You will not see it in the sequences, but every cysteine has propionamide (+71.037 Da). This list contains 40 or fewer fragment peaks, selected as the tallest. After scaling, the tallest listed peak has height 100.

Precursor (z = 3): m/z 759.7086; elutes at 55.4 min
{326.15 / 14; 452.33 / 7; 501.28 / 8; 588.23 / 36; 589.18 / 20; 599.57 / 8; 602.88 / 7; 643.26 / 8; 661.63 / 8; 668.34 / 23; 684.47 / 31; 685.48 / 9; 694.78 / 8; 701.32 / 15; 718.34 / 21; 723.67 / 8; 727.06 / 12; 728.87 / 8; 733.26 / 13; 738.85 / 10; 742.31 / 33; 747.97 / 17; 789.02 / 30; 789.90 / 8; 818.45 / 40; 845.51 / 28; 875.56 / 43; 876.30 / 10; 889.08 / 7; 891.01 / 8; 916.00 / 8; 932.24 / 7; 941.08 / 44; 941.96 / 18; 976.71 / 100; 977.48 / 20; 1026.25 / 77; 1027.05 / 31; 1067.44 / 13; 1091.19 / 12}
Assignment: PEVAMDSIVHMTQHISPTQR - 0.99
Modified residues: none
Elemental formula: C96H157N29O31S2
Calculated monoisotopic mass: 2276.1042 Da
Protein: Acetyl-CoA carboxylase 1 (Acaca, Q5SWU9)
Protein's organism: Mus musculus
Neutral mass: 2276.104 Da
Peptide ends: one end was not made by the enzyme
Order not fixed by the main ion series: P1-E2, S7-I8, T12-H14, P17-R20
Ion assignments:
976.71,y17++
1026.25,y18++
941.08,y16++
875.56,y15++
588.23,y5
684.47,y18+++
789.02,b14++
845.51,b15++
668.34,y11++
718.34,y12++
701.32,y6
326.15,b3
1067.44,y9
501.28,y4
599.57,y10++
643.26,b6
889.08,b16++

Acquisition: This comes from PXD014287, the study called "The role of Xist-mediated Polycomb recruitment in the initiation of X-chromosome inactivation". Sample source (organism): Mus musculus. Conditions of this sample: strain: male embryonic stem cells, Xist-TetOP; material: differentiating embryonic stem cells; treatment: doxycycline (Xist induction); dose: 1.5 µg/ml; time: day 3 of differentiation; medium: LIF withdrawal differentiation medium (DMEM, 10% FBS); extract: Xist ChIRP pull-down, SDS-PAGE separated. Cleaved with trypsin. Measurements were performed with LTQ Orbitrap Velos as the instrument. Low-resolution MS/MS; allow 0.5 m/z on fragment masses.